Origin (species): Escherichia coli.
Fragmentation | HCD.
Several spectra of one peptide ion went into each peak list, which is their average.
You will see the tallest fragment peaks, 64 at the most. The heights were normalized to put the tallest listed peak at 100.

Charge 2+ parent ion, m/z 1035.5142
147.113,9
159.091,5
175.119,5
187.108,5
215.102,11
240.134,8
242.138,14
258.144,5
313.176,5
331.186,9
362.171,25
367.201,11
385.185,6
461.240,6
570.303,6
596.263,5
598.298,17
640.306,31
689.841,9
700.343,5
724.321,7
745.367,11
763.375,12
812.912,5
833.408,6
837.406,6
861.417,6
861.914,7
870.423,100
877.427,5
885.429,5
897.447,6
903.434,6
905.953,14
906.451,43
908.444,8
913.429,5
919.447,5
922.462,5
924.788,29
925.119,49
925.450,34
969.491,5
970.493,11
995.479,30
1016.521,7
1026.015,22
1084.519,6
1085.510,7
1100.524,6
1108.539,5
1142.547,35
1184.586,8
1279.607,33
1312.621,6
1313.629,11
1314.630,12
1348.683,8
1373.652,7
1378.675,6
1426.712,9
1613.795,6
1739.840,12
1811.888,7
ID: EKPTW[Trp->Kynurenin]LEVDAGKMEGTFK
Estimated confidence: about even
Peak labels:
ion	m/z
y(1)	147.113
y(8)	897.447
b(2)	258.144
b(13)²⁺	745.367
b(2)-H2O	240.134
b(7)-H2O	870.423
b(8)-H2O	969.491
b(8)-NH3	970.493
b(9)-H2O	1084.519
b(9)-NH3	1085.510
immonium W	159.091